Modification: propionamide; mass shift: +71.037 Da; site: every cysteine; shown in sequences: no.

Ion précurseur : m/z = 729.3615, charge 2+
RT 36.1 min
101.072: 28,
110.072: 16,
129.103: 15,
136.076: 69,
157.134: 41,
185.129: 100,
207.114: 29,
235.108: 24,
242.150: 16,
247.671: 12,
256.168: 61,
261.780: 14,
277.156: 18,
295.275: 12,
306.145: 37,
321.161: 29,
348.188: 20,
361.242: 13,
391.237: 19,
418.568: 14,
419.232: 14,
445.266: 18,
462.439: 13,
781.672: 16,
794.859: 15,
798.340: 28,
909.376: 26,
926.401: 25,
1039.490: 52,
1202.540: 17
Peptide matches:
1. IAAYLQSDQFCK, probability 99%
Modifications: only the fixed ones
Formula: C65H100N16O20S
Monoisotopic mass: 1456.7021 Da
Precursor error: +4.4 ppm
Explained intensity: 80%
Backbone bonds with an ion: 6 of 11
Taxon: Homo sapiens
Observed mass: 1456.708 Da
Annotated peaks: 101.072 is imm(Q); 129.103 is y1-H2O; 136.076 is imm(Y); 157.134 is a2; 185.129 is b2; 207.114 is int AY-CO; 235.108 is int AY; 242.150 is int LQ; 256.168 is b3; 277.156 is int YL; 306.145 is int AAY; 321.161 is y2; 391.237 is a4; 419.232 is b4; 798.340 is y6; 909.376 is y7-NH3; 926.401 is y7; 1039.490 is y8; 1202.540 is y9

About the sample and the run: The sample was prepared from Homo sapiens. Conditions of this sample: material: primary hepatic stellate cells; treatment: vehicle (PBS); time: 2 h; extract: anti-His tag co-immunoprecipitation. Digested with trypsin. Spectra were acquired by HCD fragmentation; the instrument was Orbitrap Fusion.